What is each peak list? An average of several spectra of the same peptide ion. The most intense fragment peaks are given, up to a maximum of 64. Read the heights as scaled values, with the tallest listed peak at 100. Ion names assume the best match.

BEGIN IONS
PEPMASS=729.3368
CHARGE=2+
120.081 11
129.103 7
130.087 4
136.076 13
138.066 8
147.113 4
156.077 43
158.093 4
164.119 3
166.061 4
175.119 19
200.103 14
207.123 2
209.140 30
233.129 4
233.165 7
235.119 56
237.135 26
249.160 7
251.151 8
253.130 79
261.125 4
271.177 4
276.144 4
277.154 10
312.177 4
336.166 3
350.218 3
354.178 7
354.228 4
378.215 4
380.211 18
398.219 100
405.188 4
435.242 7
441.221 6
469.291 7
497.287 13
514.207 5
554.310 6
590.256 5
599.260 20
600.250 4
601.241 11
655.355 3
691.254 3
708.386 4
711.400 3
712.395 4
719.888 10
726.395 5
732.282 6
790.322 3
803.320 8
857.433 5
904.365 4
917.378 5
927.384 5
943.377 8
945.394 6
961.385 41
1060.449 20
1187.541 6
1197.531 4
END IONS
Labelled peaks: 120.081 (immonium F) | 138.066 (y1-H2O) | 156.077 (y1) | 209.140 (internal HV-CO) | 233.165 (a2) | 235.119 (y2-H2O) | 237.135 (internal HV) | 251.151 (internal LH) | 253.130 (y2) | 336.166 (y3-H2O) | 350.218 (internal LHV) | 354.178 (y3) | 380.211 (b3-H2O) | 398.219 (b3) | 469.291 (a4) | 497.287 (b4) | 514.207 (y4) | 554.310 (b5) | 590.256 (y11-H2O^2) | 599.260 (y11^2) | 601.241 (y5) | 655.355 (b6) | 708.386 (b7-H2O) | 726.395 (b7) | 732.282 (y6) | 803.320 (y7) | 857.433 (b8) | 904.365 (y8) | 943.377 (y9-H2O) | 961.385 (y9) | 1060.449 (y10) | 1187.541 (b11-H2O)
Possible sequences:
  FLHVGTAMSC(+57.02)TPH, probability 0.99
Modified residues: carbamidomethylation on C10
Monoisotopic mass: 1456.6591 Da
Bond coverage: 11 of 12
Stretches of unproven order: F1-L2

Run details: Organism(s): Escherichia coli. Ion dissociation was performed by HCD.